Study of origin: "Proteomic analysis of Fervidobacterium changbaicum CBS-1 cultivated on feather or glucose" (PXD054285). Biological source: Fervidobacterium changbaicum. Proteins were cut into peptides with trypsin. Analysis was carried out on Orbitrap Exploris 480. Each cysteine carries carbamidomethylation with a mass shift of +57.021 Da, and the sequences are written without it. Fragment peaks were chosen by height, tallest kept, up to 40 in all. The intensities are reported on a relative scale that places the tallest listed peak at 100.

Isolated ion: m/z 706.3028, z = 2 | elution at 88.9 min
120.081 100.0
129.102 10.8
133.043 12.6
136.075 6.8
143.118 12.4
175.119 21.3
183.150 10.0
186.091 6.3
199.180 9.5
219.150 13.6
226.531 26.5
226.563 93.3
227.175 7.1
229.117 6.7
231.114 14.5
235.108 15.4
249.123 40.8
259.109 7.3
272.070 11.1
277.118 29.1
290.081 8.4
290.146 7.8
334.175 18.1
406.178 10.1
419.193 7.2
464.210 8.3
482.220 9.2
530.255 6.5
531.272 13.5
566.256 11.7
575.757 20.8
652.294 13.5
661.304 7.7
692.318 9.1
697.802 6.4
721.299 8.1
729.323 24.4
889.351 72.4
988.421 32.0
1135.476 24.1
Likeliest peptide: EFFVCYFEDR
How sure: high
Mods: only the fixed ones | Molecular formula: C66H86N14O19S | Calculated mass: 1410.5914 Da | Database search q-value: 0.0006 | Source protein: TIGR00153 family protein (CBS1_06250, A0ABX5QSA0) | Residues: 32-41
Marked peaks: immonium F = 120.081, immonium C(cam) = 133.043, immonium Y = 136.075, y1 = 175.119, a2 = 249.123, b2-H2O = 259.109, b2 = 277.118, y2 = 290.146, b3-H2O = 406.178, y3 = 419.193, y4 = 566.256, y5 = 729.323, y6 = 889.351, y7 = 988.421, y8 = 1135.476